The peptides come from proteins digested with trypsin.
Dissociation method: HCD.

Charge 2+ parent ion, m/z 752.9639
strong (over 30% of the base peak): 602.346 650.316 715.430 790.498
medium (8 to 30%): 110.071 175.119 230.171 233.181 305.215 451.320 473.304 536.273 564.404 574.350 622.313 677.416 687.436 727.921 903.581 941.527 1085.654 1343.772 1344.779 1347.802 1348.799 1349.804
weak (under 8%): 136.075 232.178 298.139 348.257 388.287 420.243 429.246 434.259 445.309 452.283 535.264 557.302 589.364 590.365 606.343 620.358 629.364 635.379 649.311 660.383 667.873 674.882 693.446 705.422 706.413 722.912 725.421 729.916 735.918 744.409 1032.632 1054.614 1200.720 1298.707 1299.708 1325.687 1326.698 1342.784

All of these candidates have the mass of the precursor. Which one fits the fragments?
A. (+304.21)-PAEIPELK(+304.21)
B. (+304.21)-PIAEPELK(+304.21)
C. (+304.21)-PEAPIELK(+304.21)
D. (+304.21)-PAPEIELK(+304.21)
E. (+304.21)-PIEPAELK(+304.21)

A; (+304.21)-PAEIPELK(+304.21).

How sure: 99%
Peak labels: {"305.215": "whole tag", "445.309": "a2", "451.320": "y1", "473.304": "b2", "564.404": "y2", "574.350": "a3", "602.346": "b3", "687.436": "a4", "693.446": "y3", "715.430": "b4", "790.498": "y4", "903.581": "y5", "941.527": "b6", "1032.632": "y6", "1054.614": "b7", "1085.654": "y7-H2O"}